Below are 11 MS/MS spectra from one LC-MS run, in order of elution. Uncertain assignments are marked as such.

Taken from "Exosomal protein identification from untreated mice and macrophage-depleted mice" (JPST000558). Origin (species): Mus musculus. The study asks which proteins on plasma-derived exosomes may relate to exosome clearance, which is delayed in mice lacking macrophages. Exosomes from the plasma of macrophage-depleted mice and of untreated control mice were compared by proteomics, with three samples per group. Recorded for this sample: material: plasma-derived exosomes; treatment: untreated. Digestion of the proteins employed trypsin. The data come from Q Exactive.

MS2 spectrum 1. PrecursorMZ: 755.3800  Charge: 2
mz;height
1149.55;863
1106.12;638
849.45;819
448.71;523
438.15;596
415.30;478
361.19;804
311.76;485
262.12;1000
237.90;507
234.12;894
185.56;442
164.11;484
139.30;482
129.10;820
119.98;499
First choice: NFVYHLSDVC(+57.02)KK
Assignment confidence: 0.90
Close rivals: none in contention
Modifications: carbamidomethylation on C10; Formula: C68H104N18O19S; Precursor error: +0.6 ppm; Matched intensity: 50%; Cleavages seen: 3 of 11
Fragment assignments:
| m/z | ion |
|---|---|
| 129.10 | y1-H2O |
| 234.12 | a2 |
| 262.12 | b2 |
| 361.19 | b3 |
| 849.45 | y7 |
| 1149.55 | y9 |

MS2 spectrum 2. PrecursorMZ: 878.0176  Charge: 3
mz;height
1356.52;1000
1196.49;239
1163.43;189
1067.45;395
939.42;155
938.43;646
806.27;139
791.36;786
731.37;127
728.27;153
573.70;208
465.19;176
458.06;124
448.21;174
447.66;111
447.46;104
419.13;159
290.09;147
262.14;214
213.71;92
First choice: STC(+57.02)HNQNSM(+15.99)SIC(+57.02)EEFSQQADDK
Assignment confidence: 0.90
Close rivals: none in contention
Modifications: carbamidomethylation on C3, oxidation on M9 and carbamidomethylation on C12; Formula: C102H158N32O44S3; Precursor error: +1.4 ppm; Matched intensity: 78%; Cleavages seen: 10 of 21
Fragment assignments:
| m/z | ion |
|---|---|
| 262.14 | y2 |
| 448.21 | y4 |
| 465.19 | b8^2+ |
| 573.70 | b10-NH3^2+ |
| 728.27 | b6 |
| 791.36 | y7 |
| 938.43 | y8 |
| 1067.45 | y9 |
| 1163.43 | b10 |
| 1196.49 | y10 |
| 1356.52 | y11 |

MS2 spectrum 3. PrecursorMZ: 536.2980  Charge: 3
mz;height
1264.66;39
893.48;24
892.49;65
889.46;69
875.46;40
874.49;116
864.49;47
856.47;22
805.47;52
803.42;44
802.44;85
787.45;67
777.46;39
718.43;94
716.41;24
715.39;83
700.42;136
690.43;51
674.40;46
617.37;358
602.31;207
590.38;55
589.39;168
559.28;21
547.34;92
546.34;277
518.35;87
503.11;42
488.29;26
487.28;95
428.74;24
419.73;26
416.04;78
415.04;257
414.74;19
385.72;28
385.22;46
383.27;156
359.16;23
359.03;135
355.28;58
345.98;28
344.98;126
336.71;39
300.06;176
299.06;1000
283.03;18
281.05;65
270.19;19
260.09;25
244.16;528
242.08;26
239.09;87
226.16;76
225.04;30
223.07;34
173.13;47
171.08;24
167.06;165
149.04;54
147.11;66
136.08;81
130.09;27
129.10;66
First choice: RLIYATSSLDSGVPK
Assignment confidence: 0.99
Close rivals: none in contention
Modifications: none; Formula: C71H119N19O23; Precursor error: -0.3 ppm; Matched intensity: 53%; Cleavages seen: 12 of 14
Fragment assignments:
| m/z | ion |
|---|---|
| 129.10 | y1-H2O |
| 130.09 | y1-NH3 |
| 136.08 | Y immonium |
| 147.11 | y1 |
| 226.16 | y2-H2O |
| 242.08 | int. DSG-H2O |
| 244.16 | y2 |
| 260.09 | int. DSG |
| 270.19 | b2 |
| 355.28 | a3 |
| 359.16 | int. DSGV |
| 383.27 | b3 |
| 487.28 | y5 |
| 518.35 | a4 |
| 546.34 | b4 |
| 589.39 | a5 |
| 602.31 | y6 |
| 617.37 | b5 |
| 690.43 | a6 |
| 700.42 | b6-H2O |
| 715.39 | y7 |
| 718.43 | b6 |
| 777.46 | a7 |
| 787.45 | b7-H2O |
| 802.44 | y8 |
| 805.47 | b7 |
| 864.49 | a8 |
| 874.49 | b8-H2O |
| 875.46 | b8-NH3 |
| 889.46 | y9 |
| 892.49 | b8 |
| 1264.66 | b12 |

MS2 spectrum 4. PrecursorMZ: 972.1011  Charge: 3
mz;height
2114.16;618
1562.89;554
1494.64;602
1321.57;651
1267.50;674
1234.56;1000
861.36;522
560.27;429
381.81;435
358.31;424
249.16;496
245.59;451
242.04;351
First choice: YLSGSHESYADGINWGTGQGHHYSYK
Assignment confidence: 0.60
Close rivals: anything else, probability 0.40
Fragment assignments:
| m/z | ion |
|---|---|
| 249.16 | a2 |
| 560.27 | y4 |
| 861.36 | b8 |
| 1234.56 | y11 |
| 1267.50 | b12 |
| 1494.64 | b14 |

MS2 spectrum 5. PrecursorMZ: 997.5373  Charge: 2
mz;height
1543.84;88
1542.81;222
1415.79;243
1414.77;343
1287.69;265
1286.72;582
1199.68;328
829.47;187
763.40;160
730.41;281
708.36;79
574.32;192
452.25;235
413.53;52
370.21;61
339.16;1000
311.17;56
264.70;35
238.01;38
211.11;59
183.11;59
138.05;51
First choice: (-17.03)-QVQLQQSGAELVRPGSSVK
Assignment confidence: 0.90
Close rivals: none in contention
Modifications: cyclisation to pyroglutamate on the N-terminus; Formula: C85H144N26O29; Precursor error: +0.4 ppm; Matched intensity: 79%; Cleavages seen: 8 of 18
Fragment assignments:
| m/z | ion |
|---|---|
| 183.11 | a2 |
| 211.11 | b2 |
| 311.17 | a3 |
| 339.16 | b3 |
| 370.21 | int. QLQ |
| 452.25 | b4 |
| 574.32 | y6 |
| 708.36 | b6 |
| 730.41 | y7 |
| 763.40 | y15-NH3^2+ |
| 1199.68 | y12 |
| 1286.72 | y13 |
| 1414.77 | y14 |
| 1542.81 | y15 |

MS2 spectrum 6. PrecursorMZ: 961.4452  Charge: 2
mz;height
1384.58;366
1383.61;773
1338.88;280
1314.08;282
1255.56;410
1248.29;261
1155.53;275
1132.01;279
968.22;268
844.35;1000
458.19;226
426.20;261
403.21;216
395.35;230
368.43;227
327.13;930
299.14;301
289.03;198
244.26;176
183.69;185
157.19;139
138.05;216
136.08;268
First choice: YYVLGATFYPGPEC(+57.02)ER
Assignment confidence: 0.90
Close rivals: none in contention
Modifications: carbamidomethylation on C14; Formula: C89H124N20O26S; Precursor error: +2.2 ppm; Matched intensity: 51%; Cleavages seen: 5 of 15
Fragment assignments:
| m/z | ion |
|---|---|
| 136.08 | Y immonium |
| 299.14 | a2 |
| 327.13 | b2 |
| 426.20 | b3 |
| 844.35 | y7 |
| 1255.56 | y10 |
| 1383.61 | y12 |

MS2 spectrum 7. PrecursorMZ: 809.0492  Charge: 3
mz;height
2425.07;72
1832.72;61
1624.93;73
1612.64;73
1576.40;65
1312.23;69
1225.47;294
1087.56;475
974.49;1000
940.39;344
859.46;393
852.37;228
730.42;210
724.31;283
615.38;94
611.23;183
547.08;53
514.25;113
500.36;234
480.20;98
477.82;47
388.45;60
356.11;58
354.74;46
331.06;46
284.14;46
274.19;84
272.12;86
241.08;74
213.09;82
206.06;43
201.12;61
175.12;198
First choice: NNHNMLQEEDLIDEDDILVR
Assignment confidence: 0.99
Close rivals: none in contention
Modifications: none; Formula: C100H161N29O39S; Precursor error: +1.3 ppm; Matched intensity: 71%; Cleavages seen: 13 of 19
Fragment assignments:
| m/z | ion |
|---|---|
| 175.12 | y1 |
| 274.19 | y2 |
| 480.20 | b4 |
| 500.36 | y4 |
| 611.23 | b5 |
| 615.38 | y5 |
| 724.31 | b6 |
| 730.42 | y6 |
| 852.37 | b7 |
| 859.46 | y7 |
| 974.49 | y8 |
| 1087.56 | y9 |
| 1225.47 | b10 |

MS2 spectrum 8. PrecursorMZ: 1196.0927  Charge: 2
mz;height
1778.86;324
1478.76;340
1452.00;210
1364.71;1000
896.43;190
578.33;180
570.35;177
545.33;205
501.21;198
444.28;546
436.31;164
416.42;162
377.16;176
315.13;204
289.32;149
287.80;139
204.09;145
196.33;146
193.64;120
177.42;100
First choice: GQEWIGEINPGSSTINYTPSLK
Assignment confidence: 0.90
Close rivals: none in contention
Modifications: none; Formula: C106H163N27O36; Precursor error: -1.9 ppm; Matched intensity: 55%; Cleavages seen: 6 of 21
Fragment assignments:
| m/z | ion |
|---|---|
| 315.13 | b3 |
| 444.28 | y4 |
| 501.21 | b4 |
| 545.33 | y5 |
| 896.43 | b8-NH3 |
| 1364.71 | y13 |
| 1478.76 | y14 |

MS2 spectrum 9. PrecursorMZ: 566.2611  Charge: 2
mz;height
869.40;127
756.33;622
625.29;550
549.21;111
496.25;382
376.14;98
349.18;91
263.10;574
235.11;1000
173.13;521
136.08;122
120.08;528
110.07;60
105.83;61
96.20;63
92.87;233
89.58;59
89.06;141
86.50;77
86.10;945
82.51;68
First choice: DFLMEFSSR
Assignment confidence: 0.99
Close rivals: none in contention
Modifications: none; Formula: C50H74N12O16S; Precursor error: +0.9 ppm; Matched intensity: 75%; Cleavages seen: 5 of 8
Fragment assignments:
| m/z | ion |
|---|---|
| 86.10 | L/I immonium |
| 120.08 | F immonium |
| 235.11 | a2 |
| 263.10 | b2 |
| 349.18 | y3 |
| 496.25 | y4 |
| 625.29 | y5 |
| 756.33 | y6 |
| 869.40 | y7 |

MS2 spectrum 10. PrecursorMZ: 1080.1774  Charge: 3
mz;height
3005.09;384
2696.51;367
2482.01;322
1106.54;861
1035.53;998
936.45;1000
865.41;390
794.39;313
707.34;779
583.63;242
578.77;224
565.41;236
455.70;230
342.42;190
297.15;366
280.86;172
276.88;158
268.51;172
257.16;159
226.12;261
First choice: FC(+57.02)QEFQHYPAMGGVAPQALAVAASGPGSSFR
Assignment confidence: 0.60
Close rivals: anything else, probability 0.40
Fragment assignments:
| m/z | ion |
|---|---|
| 226.12 | int. PQ |
| 297.15 | int. APQ |
| 707.34 | y7 |
| 794.39 | y8 |
| 865.41 | y9 |
| 936.45 | y10 |
| 1035.53 | y11 |
| 1106.54 | y12 |

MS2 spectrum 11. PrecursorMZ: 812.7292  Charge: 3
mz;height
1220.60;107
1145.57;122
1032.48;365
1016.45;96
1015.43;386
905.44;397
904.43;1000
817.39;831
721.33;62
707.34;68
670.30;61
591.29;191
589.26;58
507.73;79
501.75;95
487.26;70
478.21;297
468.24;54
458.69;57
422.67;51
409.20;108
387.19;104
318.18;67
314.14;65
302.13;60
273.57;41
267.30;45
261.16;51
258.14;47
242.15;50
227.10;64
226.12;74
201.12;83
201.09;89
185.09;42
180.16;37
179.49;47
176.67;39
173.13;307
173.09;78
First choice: SLGEVNFTATAEALQSPELC(+57.02)GNK
Assignment confidence: 0.99
Close rivals: none in contention
Modifications: carbamidomethylation on C20; Formula: C103H166N28O38S; Precursor error: +0.8 ppm; Matched intensity: 77%; Cleavages seen: 12 of 22
Fragment assignments:
| m/z | ion |
|---|---|
| 173.09 | int. TA |
| 173.13 | a2 |
| 201.09 | int. AE |
| 201.12 | b2 |
| 227.10 | int. PE |
| 242.15 | int. LQ |
| 258.14 | b3 |
| 261.16 | y2 |
| 302.13 | int. TAE |
| 314.14 | int. SPE |
| 318.18 | y3 |
| 387.19 | b4 |
| 409.20 | y7^2+ |
| 468.24 | b5-H2O |
| 478.21 | y4 |
| 507.73 | y9-H2O^2+ |
| 591.29 | y5 |
| 817.39 | y7 |
| 904.43 | y8 |
| 1015.43 | y9-NH3 |
| 1032.48 | y9 |
| 1145.57 | y10 |
| 1220.60 | b12 |